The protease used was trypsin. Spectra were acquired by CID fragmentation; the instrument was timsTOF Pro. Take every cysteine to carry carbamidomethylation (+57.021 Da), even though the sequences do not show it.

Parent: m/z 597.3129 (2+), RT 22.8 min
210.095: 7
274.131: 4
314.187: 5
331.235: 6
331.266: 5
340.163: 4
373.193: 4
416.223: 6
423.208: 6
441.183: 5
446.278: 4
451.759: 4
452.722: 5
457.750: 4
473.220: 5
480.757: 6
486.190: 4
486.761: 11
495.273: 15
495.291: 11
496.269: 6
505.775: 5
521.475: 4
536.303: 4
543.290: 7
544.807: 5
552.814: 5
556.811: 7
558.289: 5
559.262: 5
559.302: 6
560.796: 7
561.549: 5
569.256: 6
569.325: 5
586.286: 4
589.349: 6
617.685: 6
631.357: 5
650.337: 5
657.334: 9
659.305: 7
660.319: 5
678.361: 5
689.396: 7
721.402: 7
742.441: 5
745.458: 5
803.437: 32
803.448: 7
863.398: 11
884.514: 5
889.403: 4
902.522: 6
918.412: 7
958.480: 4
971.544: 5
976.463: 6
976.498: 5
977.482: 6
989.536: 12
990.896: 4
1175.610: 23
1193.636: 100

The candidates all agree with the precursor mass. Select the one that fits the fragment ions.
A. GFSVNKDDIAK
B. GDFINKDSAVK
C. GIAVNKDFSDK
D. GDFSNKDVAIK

Option A. Matched fragment ions of the b and y series: 8 for A, 0 for B, 0 for C and 2 for D.

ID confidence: very high, 99%
Ion assignments: 1193.636 (precursor); 803.437 (y7); 495.273 (y9(2+)); 989.536 (y9); 486.761 (y9-NH3(2+)); 863.398 (b8); 689.396 (y6); 543.290 (y5-H2O); 902.522 (y8); 331.235 (y3); 976.463 (b9); 971.544 (y9-H2O); 373.193 (b4-H2O); 451.759 (y8(2+)); 958.480 (b9-H2O)